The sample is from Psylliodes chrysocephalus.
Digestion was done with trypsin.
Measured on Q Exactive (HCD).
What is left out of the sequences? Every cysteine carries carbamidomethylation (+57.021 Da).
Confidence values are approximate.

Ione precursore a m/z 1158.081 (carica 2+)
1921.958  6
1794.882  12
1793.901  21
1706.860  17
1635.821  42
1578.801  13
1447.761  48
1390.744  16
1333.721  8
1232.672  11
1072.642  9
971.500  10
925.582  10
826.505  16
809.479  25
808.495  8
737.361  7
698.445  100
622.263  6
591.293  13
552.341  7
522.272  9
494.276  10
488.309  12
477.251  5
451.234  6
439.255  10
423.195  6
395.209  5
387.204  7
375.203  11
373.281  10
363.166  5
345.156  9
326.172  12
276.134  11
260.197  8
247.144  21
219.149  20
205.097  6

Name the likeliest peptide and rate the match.
FVFGASAGMGGTCFVQPLDLLK (firm)

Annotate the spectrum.
205.097 int. FG; 219.149 a2; 247.144 b2; 260.197 y2; 276.134 int. FGA; 326.172 int. PLD; 363.166 int. FGAS; 373.281 y3; 375.203 int. FVQ; 439.255 int. PLDL; 451.234 b4; 488.309 y4; 494.276 a5; 522.272 b5; 552.341 int. PLDLL; 591.293 b6-18; 698.445 y6; 737.361 b8; 808.495 y7-18; 809.479 y7-17; 826.505 y7; 1072.642 y9; 1232.672 y10; 1333.721 y11; 1390.744 y12; 1447.761 y13; 1578.801 y14; 1635.821 y15; 1706.860 y16; 1793.901 y17; 1921.958 y19